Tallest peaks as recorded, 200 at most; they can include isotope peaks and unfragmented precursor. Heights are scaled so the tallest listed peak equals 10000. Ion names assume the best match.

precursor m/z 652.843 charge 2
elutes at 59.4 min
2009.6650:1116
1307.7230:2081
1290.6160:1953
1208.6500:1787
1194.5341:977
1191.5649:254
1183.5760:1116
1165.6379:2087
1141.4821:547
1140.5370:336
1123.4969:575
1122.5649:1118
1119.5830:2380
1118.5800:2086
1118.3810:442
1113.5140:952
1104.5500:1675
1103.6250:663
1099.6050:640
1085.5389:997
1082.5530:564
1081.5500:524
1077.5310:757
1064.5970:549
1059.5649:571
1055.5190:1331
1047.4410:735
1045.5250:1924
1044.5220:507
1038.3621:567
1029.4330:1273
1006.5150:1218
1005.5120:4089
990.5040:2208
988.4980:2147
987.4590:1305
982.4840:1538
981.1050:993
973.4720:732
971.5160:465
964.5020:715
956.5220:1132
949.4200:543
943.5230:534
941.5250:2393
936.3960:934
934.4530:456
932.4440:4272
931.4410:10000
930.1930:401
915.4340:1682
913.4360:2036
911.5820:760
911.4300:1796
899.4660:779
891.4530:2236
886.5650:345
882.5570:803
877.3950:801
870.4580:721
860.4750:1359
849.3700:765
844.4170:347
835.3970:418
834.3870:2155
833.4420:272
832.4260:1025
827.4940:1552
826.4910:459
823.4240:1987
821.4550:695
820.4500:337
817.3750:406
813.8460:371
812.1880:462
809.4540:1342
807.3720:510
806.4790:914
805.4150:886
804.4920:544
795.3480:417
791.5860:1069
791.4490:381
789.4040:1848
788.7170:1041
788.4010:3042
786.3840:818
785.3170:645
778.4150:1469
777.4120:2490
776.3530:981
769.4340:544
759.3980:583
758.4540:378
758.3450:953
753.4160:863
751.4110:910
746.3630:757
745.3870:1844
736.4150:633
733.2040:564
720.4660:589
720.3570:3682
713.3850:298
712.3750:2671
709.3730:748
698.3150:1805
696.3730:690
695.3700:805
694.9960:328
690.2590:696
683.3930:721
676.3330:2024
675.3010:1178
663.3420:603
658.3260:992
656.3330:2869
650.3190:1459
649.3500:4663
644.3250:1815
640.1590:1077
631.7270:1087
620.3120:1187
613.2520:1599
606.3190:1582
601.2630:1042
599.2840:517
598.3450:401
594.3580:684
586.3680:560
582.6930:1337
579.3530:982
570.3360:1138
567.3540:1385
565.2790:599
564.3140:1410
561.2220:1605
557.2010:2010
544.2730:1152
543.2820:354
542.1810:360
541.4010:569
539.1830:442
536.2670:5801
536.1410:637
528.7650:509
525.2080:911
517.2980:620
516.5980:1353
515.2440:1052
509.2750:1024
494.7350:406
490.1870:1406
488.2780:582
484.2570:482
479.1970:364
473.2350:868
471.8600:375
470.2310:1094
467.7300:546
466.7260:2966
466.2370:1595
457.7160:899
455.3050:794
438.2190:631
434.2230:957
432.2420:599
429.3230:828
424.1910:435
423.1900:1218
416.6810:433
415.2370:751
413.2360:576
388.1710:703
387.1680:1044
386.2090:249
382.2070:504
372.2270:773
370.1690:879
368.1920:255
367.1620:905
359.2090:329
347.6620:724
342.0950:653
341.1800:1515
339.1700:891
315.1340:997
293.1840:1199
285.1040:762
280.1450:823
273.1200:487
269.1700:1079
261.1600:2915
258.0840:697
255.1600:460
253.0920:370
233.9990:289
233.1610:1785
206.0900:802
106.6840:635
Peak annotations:
y_3	423.1900
y_4	536.2670
y_5	649.3500
y_6	777.4120
y_7	891.4530
y_8	1005.5120
y_9	1118.5800
b_6	656.3330
y_6-H2O	759.3980
y_8-NH3++	494.7350
b_7-H2O	751.4110
p-NH3++	644.3250
y_3 13C	424.1910
y_6 13C	778.4150
y_8 13C	1006.5150
y_9 13C	1119.5830
Match: SVLNNQLLEM[Oxidation]K
Est. probability: 99%
Molecular formula: C55H97N15O19S | Theoretical neutral mass: 1303.6806 Da | Protein: CAP-Gly domain-containing linker protein 1 (CLIP1, P30622) | Protein's organism: Homo sapiens

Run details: Taxon: Homo sapiens. Experimental condition: material: esophageal biopsy. Protease for the digest: trypsin. Recorded on timsTOF Pro 2.